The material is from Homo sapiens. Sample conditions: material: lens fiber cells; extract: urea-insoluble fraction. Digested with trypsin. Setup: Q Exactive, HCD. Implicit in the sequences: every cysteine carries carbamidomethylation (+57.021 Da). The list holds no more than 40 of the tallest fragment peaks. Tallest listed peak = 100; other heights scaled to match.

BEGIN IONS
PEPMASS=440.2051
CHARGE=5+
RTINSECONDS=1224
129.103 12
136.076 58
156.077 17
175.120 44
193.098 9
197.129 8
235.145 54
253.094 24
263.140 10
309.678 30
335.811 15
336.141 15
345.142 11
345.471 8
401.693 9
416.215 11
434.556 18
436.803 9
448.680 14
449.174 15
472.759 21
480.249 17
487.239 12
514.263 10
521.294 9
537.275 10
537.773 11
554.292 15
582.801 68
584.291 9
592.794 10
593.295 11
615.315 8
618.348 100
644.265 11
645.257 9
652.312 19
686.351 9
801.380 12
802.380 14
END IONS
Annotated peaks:
175.12 y1
416.22 y6 2+
472.76 y7 2+
554.29 y8 2+
582.80 y9 2+
434.56 y10 3+
253.09 b2
448.68 b7 2+
345.14 b8 3+
436.80 precursor-NH3 5+
136.08 imm. Y
Assignment: HN[+0.9840]ERQDDHGYISREFHR, high
Mods: deamidation on N2 | Formula: C92H133N33O31 | Bonds covered: 7 of 16 | From protein: Alpha-crystallin A chain (CRYAA, P02489) | Position in protein: 100-116 | Taxon: Homo sapiens | Measured neutral mass: 2195.989 Da | Order not shown by the fragments: H1-N2, E3-D7, S12-H16